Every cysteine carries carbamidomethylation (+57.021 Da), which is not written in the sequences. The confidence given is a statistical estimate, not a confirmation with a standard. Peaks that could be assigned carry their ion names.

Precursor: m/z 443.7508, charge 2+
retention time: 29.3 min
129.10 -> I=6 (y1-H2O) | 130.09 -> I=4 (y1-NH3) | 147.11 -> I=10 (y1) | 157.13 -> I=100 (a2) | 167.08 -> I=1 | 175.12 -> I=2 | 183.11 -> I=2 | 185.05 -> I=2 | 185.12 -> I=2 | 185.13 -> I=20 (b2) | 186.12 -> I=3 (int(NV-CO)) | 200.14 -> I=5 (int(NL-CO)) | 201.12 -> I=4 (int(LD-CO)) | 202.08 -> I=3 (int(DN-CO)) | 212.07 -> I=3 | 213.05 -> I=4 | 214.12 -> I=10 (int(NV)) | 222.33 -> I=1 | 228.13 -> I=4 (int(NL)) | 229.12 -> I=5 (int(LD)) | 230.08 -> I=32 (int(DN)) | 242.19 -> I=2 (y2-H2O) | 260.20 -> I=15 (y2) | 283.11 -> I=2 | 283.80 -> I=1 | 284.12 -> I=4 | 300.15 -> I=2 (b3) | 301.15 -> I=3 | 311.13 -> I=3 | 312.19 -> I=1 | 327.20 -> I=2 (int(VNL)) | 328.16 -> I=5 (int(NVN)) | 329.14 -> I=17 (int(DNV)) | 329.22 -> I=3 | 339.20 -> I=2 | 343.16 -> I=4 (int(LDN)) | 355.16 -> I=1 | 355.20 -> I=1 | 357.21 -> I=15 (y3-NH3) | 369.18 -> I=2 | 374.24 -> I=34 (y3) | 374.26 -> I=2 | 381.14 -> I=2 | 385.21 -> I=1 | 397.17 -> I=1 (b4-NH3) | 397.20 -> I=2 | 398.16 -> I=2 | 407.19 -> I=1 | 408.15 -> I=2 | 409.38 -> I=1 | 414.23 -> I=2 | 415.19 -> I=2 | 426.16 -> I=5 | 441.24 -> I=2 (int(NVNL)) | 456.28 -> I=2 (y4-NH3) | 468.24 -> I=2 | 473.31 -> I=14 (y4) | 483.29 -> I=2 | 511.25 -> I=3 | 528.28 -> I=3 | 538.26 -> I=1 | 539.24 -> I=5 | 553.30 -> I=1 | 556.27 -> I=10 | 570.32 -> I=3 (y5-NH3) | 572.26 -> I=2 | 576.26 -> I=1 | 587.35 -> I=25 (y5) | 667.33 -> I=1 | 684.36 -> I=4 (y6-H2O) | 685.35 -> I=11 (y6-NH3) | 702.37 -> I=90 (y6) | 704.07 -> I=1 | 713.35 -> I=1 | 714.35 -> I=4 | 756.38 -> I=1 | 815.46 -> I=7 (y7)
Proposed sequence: ALDNVNLK
Posterior probability: 0.98
Next best: -
Molecular formula: C38H67N11O13; Theoretical neutral mass: 885.4920 Da; Mass error: -5.6 ppm; Bonds covered: 7 of 7; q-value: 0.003; Order taken from the database: none

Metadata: Peptides were generated by digestion with trypsin. Instrument = Orbitrap Fusion Lumos; fragmentation = HCD.